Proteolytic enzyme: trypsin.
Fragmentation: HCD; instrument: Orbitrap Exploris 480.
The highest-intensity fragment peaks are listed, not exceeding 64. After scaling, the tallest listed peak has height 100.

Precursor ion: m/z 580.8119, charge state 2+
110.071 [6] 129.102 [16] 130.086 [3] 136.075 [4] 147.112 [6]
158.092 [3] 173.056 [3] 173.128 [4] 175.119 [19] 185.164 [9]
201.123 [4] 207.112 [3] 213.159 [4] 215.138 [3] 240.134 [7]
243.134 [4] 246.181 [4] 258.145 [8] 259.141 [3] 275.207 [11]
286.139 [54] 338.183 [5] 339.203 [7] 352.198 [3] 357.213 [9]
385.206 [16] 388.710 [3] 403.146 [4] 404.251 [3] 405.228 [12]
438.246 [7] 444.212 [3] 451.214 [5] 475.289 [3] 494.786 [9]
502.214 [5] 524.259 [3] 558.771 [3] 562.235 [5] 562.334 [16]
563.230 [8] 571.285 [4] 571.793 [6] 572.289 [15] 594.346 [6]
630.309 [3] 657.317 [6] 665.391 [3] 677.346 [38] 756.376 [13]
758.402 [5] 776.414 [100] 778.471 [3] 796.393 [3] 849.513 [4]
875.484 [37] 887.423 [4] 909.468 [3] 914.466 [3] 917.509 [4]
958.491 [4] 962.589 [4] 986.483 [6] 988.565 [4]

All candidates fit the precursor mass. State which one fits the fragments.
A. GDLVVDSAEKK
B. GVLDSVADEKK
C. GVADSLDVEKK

A, i.e. GDLVVDSAEKK. For the b and y ions, the match counts are 14 for A, 6 for B and 3 for C.

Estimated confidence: 99%
Assigned peaks:
ion	m/z
y1-H2O	129.102
y1-NH3	130.086
y1	147.112
b2	173.056
internal LV-CO	185.164
internal LV	213.159
a3	258.145
y2	275.207
b3	286.139
a4	357.213
b4	385.206
y7++	388.710
internal DSAE	403.146
y3	404.251
y8++	438.246
y4	475.289
y9++	494.786
y6	677.346
y7-H2O	758.402
y7	776.414
y8	875.484
y9	988.565
Further peaks fit a co-eluting peptide: YAIRHDMVR [z=2] - y1 175.119, y3 405.228, y5 657.317, b6 756.376, b7 887.423, b8 986.483